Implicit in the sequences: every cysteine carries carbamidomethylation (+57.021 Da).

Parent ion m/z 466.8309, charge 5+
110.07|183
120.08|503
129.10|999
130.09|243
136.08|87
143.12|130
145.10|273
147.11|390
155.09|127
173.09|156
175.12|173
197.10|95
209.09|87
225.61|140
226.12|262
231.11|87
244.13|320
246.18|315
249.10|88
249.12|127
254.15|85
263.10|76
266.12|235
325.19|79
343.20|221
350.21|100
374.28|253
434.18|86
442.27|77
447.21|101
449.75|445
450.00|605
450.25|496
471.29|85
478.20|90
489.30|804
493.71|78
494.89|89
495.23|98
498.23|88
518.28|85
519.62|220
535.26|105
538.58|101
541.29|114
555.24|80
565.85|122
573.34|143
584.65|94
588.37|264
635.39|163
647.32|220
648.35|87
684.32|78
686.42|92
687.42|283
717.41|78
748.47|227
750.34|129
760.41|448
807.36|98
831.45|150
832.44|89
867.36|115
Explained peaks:
y1: 147.11
y2: 246.18
y3: 374.28
y4: 489.30
y5: 588.37
y6: 717.41
b2: 244.13
b4: 495.23
b7: 867.36
b7^2: 434.18
b8^2: 498.23
b12^2: 750.34
b13^2: 807.36
b13^3: 538.58
y1-H2O: 129.10
y1-NH3: 130.09
y4-H2O: 471.29
y6-H2O^2: 350.21
b2-H2O: 226.12
b4-NH3: 478.20
b11-NH3^2: 684.32
internal VDK: 343.20
internal VDKV: 442.27
immonium H: 110.07
immonium F: 120.08
Possible sequences:
#1 KN[+0.9840]NHQEDKIEFDNEVDKVK (confidence 55%)
#2 KNN[+0.9840]HQEDKIEFDNEVDKVK (confidence 40%)
Localization is not certain.
Source protein: Receptor-type tyrosine-protein phosphatase C (PTPRC, P08575)
Protein positions: 1238-1256
Taxon: Homo sapiens

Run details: Sampled organism(s): Homo sapiens. Experimental condition: clinical group: histologically normal; time: adult; material: natural killer cells; extract: SDS-PAGE gel protein fractionation; method: gel fractionation, LTQ Orbitrap Elite; fraction: 13. Proteins were digested with trypsin. Dissociation method: HCD.